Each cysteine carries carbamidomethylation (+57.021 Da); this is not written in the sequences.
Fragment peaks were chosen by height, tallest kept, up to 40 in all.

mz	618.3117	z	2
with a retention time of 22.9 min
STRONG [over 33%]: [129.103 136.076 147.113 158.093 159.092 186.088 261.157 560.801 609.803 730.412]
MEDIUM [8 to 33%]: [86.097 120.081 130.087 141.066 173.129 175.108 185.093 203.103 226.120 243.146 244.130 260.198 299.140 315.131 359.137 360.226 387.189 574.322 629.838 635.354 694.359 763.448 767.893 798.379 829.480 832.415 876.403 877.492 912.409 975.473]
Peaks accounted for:
- 120.081: immonium F
- 129.103: y1-18
- 130.087: y1-17
- 147.113: y1
- 159.092: immonium W
- 243.146: y2-18
- 244.130: y2-17
- 261.157: y2
- 359.137: b3
- 360.226: y3
- 560.801: y9^2+
- 609.803: p-17^2+
- 635.354: y5
- 763.448: y6
- 876.403: b7
- 877.492: y7
- 975.473: b8
Ranking:
  DGWNKFQVNK | 99%
Error: -0.5 ppm; Backbone bonds with an ion: 7 of 9; Measured neutral mass: 1234.609 Da

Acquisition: Proteins extracted from anaerobic cultures, FASP trypsin digestion (30 kDa filters), desalted; 1 µg peptides on XSelect CSH C18 nanoLC, 90 min gradient, Orbitrap Fusion DDA, HCD MS2 at 30,000 resolution, 5 m/z isolation window. Sample conditions: organism: mouse cecal microbiota; treatment: 100% U-13C glucose labelling; medium: deoxygenated M9 medium with 0.3 g/L sodium thioglycolate; setting: anaerobic incubation. Digestion: trypsin. Acquisition: HCD on Orbitrap Fusion Lumos.